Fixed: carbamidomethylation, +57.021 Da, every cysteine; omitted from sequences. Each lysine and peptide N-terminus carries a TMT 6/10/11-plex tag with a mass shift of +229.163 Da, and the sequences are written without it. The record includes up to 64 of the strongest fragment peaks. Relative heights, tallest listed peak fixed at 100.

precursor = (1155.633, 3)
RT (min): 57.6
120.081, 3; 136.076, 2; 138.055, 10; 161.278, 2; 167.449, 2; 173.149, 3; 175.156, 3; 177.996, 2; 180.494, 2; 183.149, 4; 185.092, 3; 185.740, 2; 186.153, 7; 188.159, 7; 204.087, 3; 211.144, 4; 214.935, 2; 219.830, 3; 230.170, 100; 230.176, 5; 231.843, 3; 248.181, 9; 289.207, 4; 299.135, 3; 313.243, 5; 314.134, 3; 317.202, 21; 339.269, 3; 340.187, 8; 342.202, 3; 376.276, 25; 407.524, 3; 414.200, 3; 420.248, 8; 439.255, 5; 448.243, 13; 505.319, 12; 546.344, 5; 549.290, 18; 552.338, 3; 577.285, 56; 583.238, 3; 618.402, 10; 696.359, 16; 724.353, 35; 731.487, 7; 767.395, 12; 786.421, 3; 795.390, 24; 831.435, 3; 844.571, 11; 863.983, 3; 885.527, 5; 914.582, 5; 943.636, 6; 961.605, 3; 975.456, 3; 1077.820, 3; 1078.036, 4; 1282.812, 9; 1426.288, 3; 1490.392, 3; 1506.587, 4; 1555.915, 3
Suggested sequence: SMEFAPSEGAGTQDSTKPLEVLLLEK
Certainty: 99%
Modifications: only the fixed ones | Chemical formula: C145[13C]12H257N32[15N]3O49S | Share of listed intensity explained: 78% | Cleavages seen: 13 of 25 | Measured neutral mass: 3463.877 Da | Residues the ladder does not order: P6-D14, S15-K17, P18-E20
Fragment matches:
376.276,y1
505.319,y2
618.402,y3
731.487,y4
844.571,y5
943.636,y6
1282.812,y9
914.582,y12(2+)
317.202,b1
448.243,b2
577.285,b3
724.353,b4
795.390,b5
289.207,a1
420.248,a2
549.290,a3
696.359,a4
767.395,a5
183.149,int(PL-CO)
185.092,int(PS)
211.144,int(PL)
314.134,int(PSE)
340.187,int(PLE)
342.202,int(LEV)
439.255,int(PLEV)
546.344,int(STK)
552.338,int(PLEVL)
120.081,immonium F
230.170,cleaved tag

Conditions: Sample: Rattus norvegicus. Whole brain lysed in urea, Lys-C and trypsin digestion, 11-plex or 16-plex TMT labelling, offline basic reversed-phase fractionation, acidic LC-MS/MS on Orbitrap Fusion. Conditions of this sample: material: whole brain. Digest: trypsin. Peptides were fragmented with HCD and the spectra were recorded on Orbitrap Fusion.